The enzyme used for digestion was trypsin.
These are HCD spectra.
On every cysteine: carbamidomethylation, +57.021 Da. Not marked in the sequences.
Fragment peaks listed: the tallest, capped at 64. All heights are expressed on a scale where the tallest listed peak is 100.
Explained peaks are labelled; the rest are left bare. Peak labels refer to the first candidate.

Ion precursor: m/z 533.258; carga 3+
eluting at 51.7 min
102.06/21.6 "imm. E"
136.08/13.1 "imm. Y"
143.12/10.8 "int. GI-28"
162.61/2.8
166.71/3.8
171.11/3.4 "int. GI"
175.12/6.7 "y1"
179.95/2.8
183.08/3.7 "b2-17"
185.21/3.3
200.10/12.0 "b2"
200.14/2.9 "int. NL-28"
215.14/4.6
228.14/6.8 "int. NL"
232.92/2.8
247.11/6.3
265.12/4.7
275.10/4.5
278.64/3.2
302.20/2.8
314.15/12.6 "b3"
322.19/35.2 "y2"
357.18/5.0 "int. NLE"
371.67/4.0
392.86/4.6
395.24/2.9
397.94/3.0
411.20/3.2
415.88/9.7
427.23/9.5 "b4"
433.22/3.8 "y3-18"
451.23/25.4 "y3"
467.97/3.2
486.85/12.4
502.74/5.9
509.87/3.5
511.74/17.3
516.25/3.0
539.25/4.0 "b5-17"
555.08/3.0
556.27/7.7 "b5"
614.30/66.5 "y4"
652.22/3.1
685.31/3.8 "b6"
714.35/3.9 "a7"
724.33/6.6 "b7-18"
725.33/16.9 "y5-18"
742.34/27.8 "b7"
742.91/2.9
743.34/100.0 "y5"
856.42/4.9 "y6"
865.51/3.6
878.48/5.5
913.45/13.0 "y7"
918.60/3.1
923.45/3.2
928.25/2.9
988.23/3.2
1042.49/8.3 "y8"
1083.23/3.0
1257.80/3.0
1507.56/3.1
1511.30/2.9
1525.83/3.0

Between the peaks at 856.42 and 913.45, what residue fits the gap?
The distance between the peaks is 57.03, which fits the residue mass of glycine (G), 57.02.

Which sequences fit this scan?
  AQNLEEGIEYEFR	almost certain

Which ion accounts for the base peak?
For m/z 743.34, the assignment is y5: the last 5 residues (EYEFR), charge 1+.

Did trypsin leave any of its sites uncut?
None present.

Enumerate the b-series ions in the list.
b2, b3, b4, b5, b6 and b7.